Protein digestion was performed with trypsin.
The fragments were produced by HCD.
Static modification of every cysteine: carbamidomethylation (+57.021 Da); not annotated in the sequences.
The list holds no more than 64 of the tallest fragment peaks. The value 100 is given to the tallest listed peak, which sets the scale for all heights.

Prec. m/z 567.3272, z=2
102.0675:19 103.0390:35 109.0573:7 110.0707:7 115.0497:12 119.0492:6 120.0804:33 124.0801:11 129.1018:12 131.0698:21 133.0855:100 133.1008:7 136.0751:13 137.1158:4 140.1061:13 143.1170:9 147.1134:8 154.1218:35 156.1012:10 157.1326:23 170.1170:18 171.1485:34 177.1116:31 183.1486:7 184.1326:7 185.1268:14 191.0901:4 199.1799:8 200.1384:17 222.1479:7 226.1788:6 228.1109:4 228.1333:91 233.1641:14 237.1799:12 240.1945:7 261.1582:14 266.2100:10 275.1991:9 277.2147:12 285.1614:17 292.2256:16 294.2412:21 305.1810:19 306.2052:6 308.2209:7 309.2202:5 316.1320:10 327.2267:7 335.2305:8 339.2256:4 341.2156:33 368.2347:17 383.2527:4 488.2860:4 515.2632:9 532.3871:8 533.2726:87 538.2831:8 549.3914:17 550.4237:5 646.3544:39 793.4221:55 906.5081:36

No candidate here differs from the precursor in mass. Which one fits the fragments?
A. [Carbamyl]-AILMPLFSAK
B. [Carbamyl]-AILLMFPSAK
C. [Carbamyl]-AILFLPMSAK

C

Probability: 90%
Identified fragments:
147.1134 → y1
305.1810 → y3
533.2726 → y5
646.3544 → y6
793.4221 → y7
906.5081 → y8
115.0497 → b1
228.1333 → b2
341.2156 → b3
488.2860 → b4
129.1018 → y1-18
515.2632 → y5-18
200.1384 → a2
316.1320 → int. PMS
120.0804 → Imm-F